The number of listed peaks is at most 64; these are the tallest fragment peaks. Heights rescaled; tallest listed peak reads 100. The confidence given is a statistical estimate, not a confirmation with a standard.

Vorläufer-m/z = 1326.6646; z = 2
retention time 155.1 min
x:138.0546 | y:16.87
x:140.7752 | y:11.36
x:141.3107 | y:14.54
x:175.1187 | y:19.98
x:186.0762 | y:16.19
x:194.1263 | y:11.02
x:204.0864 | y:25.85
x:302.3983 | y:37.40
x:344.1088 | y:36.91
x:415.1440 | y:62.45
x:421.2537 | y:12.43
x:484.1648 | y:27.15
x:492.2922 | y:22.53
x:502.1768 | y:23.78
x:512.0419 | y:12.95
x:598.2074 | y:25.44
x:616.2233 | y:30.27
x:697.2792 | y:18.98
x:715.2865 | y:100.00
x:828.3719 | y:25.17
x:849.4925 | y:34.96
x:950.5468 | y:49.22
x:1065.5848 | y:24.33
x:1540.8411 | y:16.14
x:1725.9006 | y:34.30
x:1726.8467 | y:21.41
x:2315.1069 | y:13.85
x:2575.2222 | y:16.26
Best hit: [Formyl]-DAEASNVLVGEVDFLDTPFIAFVR
Assignment confidence: 0.90
Mods: formylation on the N-terminus | Monoisotopic mass: 2651.3119 Da | Intensity explained: 72% | Cleavages seen: 13 of 23 | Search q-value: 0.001 | Neutral mass: 2651.315 Da | Stretches of unproven order: D1-E3, G10-L15, P18-I20, F22-V23
Fragment matches: {"y1": 175.1187, "b3": 344.1088, "b4": 415.1440, "y3": 421.2537, "b5-18": 484.1648, "y4": 492.2922, "b5": 502.1768, "b6-18": 598.2074, "b6": 616.2233, "b7-18": 697.2792, "b7": 715.2865, "b8": 828.3719, "y7": 849.4925, "y8": 950.5468, "y9": 1065.5848, "y15": 1725.9006}

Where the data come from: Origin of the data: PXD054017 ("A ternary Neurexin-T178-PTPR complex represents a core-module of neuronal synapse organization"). The study covers Mus musculus and Rattus norvegicus. Recorded for this sample: material: brain membrane fraction; treatment: none (input membranes); method: Q Exactive HF-X, HCD top25. The protease here was trypsin. Fragmented using HCD.